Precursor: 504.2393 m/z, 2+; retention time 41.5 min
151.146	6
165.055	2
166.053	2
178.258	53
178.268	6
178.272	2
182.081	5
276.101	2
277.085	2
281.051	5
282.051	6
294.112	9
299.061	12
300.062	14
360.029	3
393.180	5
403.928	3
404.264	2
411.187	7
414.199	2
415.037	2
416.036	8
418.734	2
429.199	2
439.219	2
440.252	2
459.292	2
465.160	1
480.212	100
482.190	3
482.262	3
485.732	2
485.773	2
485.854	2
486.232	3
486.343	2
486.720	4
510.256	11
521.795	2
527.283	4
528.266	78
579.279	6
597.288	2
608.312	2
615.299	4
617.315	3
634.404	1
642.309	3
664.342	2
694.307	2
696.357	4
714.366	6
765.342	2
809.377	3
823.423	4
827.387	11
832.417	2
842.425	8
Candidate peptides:
* EIADVSVQM[+15.9949], 99%
Mods: oxidation on M9 | Theoretical neutral mass: 1006.4641 Da | Error: -0.1 ppm | Bond coverage: 7 of 8
Annotated peaks: 480.21 -> y4, 528.27 -> b5, 510.26 -> b5-18, 294.11 -> y2, 842.43 -> b8, 411.19 -> b4-18, 579.28 -> y5, 714.37 -> b7, 393.18 -> y3, 696.36 -> b7-18, 615.30 -> b6, 166.05 -> y1, 429.20 -> b4, 694.31 -> y6, 597.29 -> b6-18, 277.09 -> y2-17, 276.10 -> y2-18, 765.34 -> y7
Likely also present: QVADIDGQY (2+, m/z 504.73): 182.08 -> y1, 414.20 -> b4, 482.19 -> y4, 527.28 -> b5, 642.31 -> b6, 827.39 -> b8

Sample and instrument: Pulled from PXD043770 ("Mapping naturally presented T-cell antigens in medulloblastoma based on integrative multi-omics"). This sample is of Homo sapiens origin. Sample details: material: brain tumor tissue; clinical group: medulloblastoma; extract: HLA class I immunoprecipitation (W6/32). Digestion: none; peptides measured without protease treatment. Spectra from Orbitrap Fusion Lumos, fragmentation method CID.